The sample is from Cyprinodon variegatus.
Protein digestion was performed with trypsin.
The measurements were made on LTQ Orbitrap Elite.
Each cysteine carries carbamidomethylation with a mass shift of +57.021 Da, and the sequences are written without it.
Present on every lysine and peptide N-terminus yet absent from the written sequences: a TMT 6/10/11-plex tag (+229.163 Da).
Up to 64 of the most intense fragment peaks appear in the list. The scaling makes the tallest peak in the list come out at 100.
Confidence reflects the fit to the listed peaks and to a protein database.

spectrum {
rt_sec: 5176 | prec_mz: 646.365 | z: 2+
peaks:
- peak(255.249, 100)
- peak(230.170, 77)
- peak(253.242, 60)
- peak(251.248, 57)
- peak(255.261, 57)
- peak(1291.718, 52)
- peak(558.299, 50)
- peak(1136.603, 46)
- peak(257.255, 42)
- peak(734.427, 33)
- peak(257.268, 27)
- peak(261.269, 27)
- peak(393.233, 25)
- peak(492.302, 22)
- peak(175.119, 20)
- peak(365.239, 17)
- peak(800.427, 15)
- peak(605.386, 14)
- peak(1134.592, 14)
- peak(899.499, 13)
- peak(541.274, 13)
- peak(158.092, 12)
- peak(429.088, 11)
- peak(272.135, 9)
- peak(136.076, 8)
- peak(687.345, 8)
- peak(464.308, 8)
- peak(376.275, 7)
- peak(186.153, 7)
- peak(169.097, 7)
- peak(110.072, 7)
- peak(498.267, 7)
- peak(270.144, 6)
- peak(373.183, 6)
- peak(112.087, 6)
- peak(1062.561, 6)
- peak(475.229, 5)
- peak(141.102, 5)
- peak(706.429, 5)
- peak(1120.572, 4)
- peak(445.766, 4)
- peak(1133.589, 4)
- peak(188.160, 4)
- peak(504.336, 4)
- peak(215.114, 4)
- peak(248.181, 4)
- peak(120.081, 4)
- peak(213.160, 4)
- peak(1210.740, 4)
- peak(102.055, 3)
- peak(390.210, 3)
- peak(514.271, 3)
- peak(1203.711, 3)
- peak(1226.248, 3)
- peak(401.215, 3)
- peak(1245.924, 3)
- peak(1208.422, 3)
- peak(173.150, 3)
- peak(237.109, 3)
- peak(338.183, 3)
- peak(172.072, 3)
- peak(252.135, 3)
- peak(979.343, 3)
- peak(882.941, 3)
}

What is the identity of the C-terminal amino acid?
The residue is arginine (R).

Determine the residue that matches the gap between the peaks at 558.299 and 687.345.
The peaks are 129.046 apart, matching glutamate (E) with residue mass 129.043.

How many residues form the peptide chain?
Residues: 10.

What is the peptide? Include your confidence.
YVLEPATGGR 99%

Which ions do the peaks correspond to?
230.170 -> cleaved tag, 1291.718 -> p+, 558.299 -> y6+, 734.427 -> b4+, 393.233 -> b1+, 492.302 -> b2+, 175.119 -> y1+, 365.239 -> a1+, 800.427 -> y8+, 605.386 -> b3+, 899.499 -> y9+, 541.274 -> y6-NH3+, 158.092 -> y1-NH3+, 272.135 -> y3-NH3+, 136.076 -> immonium Y, 687.345 -> y7+, 464.308 -> a2+, 270.144 -> int(PAT), 373.183 -> y4-NH3+, 112.087 -> immonium R-NH3, 706.429 -> a4+, 215.114 -> y2-NH3+, 102.055 -> immonium E, 390.210 -> y4+, 252.135 -> int(PAT-H2O)

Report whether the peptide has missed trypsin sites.
None were missed.